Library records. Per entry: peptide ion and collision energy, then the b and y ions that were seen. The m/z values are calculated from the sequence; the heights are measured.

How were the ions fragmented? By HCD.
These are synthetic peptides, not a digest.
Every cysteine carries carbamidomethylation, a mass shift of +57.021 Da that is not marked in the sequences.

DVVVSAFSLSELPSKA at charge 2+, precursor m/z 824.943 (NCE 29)
215.103	50.8 [b2]
218.150	11.3 [y2]
305.182	6.5 [y3]
314.171	76.0 [b3]
402.235	100.0 [y4]
413.239	18.8 [b4]
500.271	6.6 [b5]
515.319	17.6 [y5]
571.309	6.0 [b6]
644.361	6.7 [y6]
718.377	9.1 [b7]
731.393	19.6 [y7]
780.419	0.9 [b15^2]
805.409	3.7 [b8]
844.477	10.5 [y8]
918.493	2.5 [b9]
931.509	25.3 [y9]
1005.525	1.0 [b10]
1078.578	31.2 [y10]
1149.615	14.5 [y11]
1236.647	42.7 [y12]
1247.652	1.1 [b12]
1335.715	17.3 [y13]
1434.784	2.7 [y14]

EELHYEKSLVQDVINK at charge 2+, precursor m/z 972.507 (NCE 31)
147.113	24.3 [y1]
259.092	24.0 [b2]
261.156	100.0 [y2]
374.240	50.8 [y3]
473.308	28.2 [y4]
509.235	68.7 [b4]
588.335	20.0 [y5]
672.299	40.6 [b5]
678.843	6.8 [b11^2]
716.394	21.5 [y6]
736.357	54.0 [b12^2]
785.891	23.0 [b13^2]
786.923	35.9 [y13^2]
801.341	32.7 [b6]
815.462	8.3 [y7]
843.465	11.5 [y14^2]
929.436	13.6 [b7]
1015.578	21.9 [y9]
1129.552	11.9 [b9]
1143.673	17.8 [y10]
1228.621	22.2 [b10]
1272.716	25.2 [y11]
1356.679	8.3 [b11]
1435.779	31.3 [y12]
1471.706	17.1 [b12]
1570.775	11.5 [b13]
1572.838	5.0 [y13]
1683.859	8.9 [b14]

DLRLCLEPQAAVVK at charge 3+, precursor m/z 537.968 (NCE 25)
147.113	3.2 [y1]
173.128	0.1 [y3^2]
229.118	2.5 [b2]
244.166	0.2 [y5^2]
246.181	2.4 [y2]
308.195	0.4 [y6^2]
329.671	17.0 [b5^2]
345.250	2.1 [y3]
356.721	96.2 [y7^2]
385.219	3.8 [b3]
386.213	14.5 [b6^2]
416.287	3.7 [y4]
421.243	0.3 [y8^2]
450.734	17.1 [b7^2]
487.324	10.4 [y5]
498.303	5.8 [b4]
499.260	0.9 [b8^2]
557.800	0.2 [y10^2]
563.290	0.8 [b9^2]
598.808	1.3 [b10^2]
614.342	0.1 [y11^2]
615.382	6.1 [y6]
634.327	1.1 [b11^2]
658.334	30.5 [b5]
692.392	2.7 [y12^2]
712.435	100.0 [y7]
733.395	0.2 [b13^2]
771.418	28.5 [b6]
841.478	3.7 [y8]
900.461	30.7 [b7]
954.562	1.0 [y9]
997.514	0.1 [b8]
1125.572	0.1 [b9]
1267.646	0.1 [b11]

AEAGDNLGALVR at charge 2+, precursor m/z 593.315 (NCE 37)
175.119	26.0 [y1]
201.087	79.1 [b2]
272.124	6.1 [b3]
274.187	9.1 [y2]
314.711	0.3 [y6^2]
329.146	0.9 [b4]
387.271	13.0 [y3]
444.173	1.7 [b5]
458.309	13.2 [y4]
515.330	100.0 [y5]
558.215	0.7 [b6]
628.414	25.2 [y6]
671.299	0.6 [b7]
742.457	39.1 [y7]
857.484	13.9 [y8]
914.505	43.9 [y9]
985.543	53.4 [y10]
1114.585	1.0 [y11]

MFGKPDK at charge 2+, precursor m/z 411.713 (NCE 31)
147.113	20.8 [y1]
262.140	7.0 [y2]
279.116	4.4 [b2]
346.192	11.4 [y6^2]
359.193	100.0 [y3]
487.287	4.2 [y4]
544.309	41.7 [y5]
691.377	48.8 [y6]

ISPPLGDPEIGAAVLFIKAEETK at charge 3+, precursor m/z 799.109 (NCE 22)
201.123	28.6 [b2]
248.160	10.7 [y2]
298.176	1.7 [b3]
395.229	3.6 [b4]
508.313	9.2 [b5]
565.334	5.2 [b6]
577.283	2.1 [y5]
680.361	4.9 [b7]
705.378	2.3 [y6]
818.462	2.5 [y7]
858.483	28.6 [y16^2]
944.507	29.4 [y18^2]
965.530	5.1 [y8]
1001.049	8.4 [y19^2]
1049.575	100.0 [y20^2]
1074.583	2.8 [b21^2]
1078.614	2.2 [y9]
1098.102	63.3 [y21^2]
1141.618	5.3 [y22^2]

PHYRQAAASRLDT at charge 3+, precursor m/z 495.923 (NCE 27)
120.066	2.8 [y1]
235.092	1.6 [y2]
235.119	33.3 [b2]
277.645	2.8 [b4^2]
331.677	0.4 [y6^2]
341.675	4.3 [b5^2]
377.193	11.1 [b6^2]
398.182	0.9 [b3]
412.712	13.5 [b7^2]
448.230	4.2 [b8^2]
491.746	0.5 [b9^2]
504.278	0.5 [y4]
544.794	6.4 [y10^2]
554.283	0.6 [b4]
569.797	0.6 [b10^2]
591.310	5.3 [y5]
626.326	100.0 [y11^2]
662.347	10.7 [y6]
682.342	0.7 [b5]
683.852	2.4 [b12^2]
694.855	59.8 [y12^2]
733.384	6.4 [y7]
753.379	0.8 [b6]
804.421	2.2 [y8]
824.416	0.6 [b7]
932.480	1.3 [y9]